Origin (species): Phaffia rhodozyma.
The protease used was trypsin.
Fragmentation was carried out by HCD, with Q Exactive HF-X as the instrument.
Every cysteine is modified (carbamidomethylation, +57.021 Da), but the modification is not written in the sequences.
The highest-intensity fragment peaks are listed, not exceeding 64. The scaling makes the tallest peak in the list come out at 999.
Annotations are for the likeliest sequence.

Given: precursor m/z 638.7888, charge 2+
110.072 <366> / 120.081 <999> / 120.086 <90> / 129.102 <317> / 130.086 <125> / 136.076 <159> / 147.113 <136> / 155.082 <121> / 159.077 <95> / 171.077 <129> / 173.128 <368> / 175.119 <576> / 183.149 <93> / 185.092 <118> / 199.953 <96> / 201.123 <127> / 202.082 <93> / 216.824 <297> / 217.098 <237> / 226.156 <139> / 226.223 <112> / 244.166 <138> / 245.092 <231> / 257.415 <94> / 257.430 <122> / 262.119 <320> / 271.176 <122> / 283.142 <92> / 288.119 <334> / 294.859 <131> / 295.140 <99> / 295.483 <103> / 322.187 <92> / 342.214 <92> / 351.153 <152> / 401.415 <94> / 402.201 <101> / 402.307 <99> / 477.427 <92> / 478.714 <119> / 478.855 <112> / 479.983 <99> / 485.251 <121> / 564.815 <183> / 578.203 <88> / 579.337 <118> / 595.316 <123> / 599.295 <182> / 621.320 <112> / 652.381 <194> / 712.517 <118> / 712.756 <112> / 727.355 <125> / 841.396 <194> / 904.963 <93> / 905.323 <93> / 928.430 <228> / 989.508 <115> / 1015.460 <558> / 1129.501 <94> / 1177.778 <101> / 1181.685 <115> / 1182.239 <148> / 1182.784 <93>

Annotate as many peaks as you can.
[(120.081, "imm. F"), (136.076, "imm. Y"), (175.119, "y1"), (245.092, "b2-NH3"), (262.119, "b2"), (322.187, "y2"), (485.251, "y3"), (599.295, "y4"), (727.355, "y5"), (841.396, "y6"), (928.430, "y7"), (1015.460, "y8"), (1129.501, "y9")]

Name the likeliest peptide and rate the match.
FNSSNQNYFR
Assignment confidence: 99%